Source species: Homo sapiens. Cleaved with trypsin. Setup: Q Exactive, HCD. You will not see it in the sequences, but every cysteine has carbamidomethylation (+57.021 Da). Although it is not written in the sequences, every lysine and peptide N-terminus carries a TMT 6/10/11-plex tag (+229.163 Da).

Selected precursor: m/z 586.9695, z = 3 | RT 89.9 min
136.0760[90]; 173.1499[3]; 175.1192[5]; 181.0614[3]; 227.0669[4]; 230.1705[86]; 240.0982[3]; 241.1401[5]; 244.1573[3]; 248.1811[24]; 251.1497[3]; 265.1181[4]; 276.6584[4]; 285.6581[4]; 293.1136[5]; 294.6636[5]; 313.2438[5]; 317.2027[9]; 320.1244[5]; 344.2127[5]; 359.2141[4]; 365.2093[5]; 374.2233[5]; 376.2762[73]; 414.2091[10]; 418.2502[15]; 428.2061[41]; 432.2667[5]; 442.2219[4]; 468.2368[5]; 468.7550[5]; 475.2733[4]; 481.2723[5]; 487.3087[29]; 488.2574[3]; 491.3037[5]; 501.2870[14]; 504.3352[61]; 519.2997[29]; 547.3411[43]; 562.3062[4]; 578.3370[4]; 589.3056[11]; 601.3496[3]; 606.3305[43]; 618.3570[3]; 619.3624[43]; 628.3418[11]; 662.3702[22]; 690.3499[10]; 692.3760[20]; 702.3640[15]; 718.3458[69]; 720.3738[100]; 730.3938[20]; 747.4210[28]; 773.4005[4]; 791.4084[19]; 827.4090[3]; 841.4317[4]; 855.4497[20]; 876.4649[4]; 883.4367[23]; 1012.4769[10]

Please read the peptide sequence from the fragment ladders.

The precursor at m/z 586.9695, charge 3+, has a neutral mass of 1757.887 Da.

y series from the C-terminal end, starting value H2O + H+ (19.018):
y1 376.2762: +357.2584 = K(+229.16)
y2 504.3352: +128.0590 = Q
y3 619.3624: +115.0272 = D
y4 747.4210: +128.0586 = Q
y5 876.4649: +129.0439 = E
MH+ exceeds the last y ion by 882.43, corresponding to an unresolved gap

b ladder (N-terminus first), start = proton (1.007):
b1 317.2027: +316.1954 = S with the terminal +229.16
b2 418.2502: +101.0475 = T
b3 519.2997: +101.0495 = T
b4 606.3305: +87.0308 = S
b5 720.3738: +114.0433 = N
b6 883.4367: +163.0629 = Y
b7 1012.4769: +129.0402 = E

The peptide comes out as STTSNYEQDQK, calculated mass 1757.884 Da.

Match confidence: 0.99
Annotated peaks:
ion	m/z
immonium Y	136.0760
whole tag	230.1705
y2-NH3²⁺	244.1573
internal-YE-CO	265.1181
internal-YE	293.1136
b1	317.2027
y4-H2O²⁺	365.2093
y1	376.2762
y8³⁺	414.2091
b2	418.2502
y2-NH3	487.3087
a3	491.3037
b3-H2O	501.2870
y2	504.3352
b3	519.2997
a4	578.3370
y3-H2O	601.3496
b4	606.3305
y3	619.3624
a5	692.3760
b5-H2O	702.3640
b5	720.3738
y4-NH3	730.3938
y4	747.4210
y5	876.4649
b6	883.4367
b7	1012.4769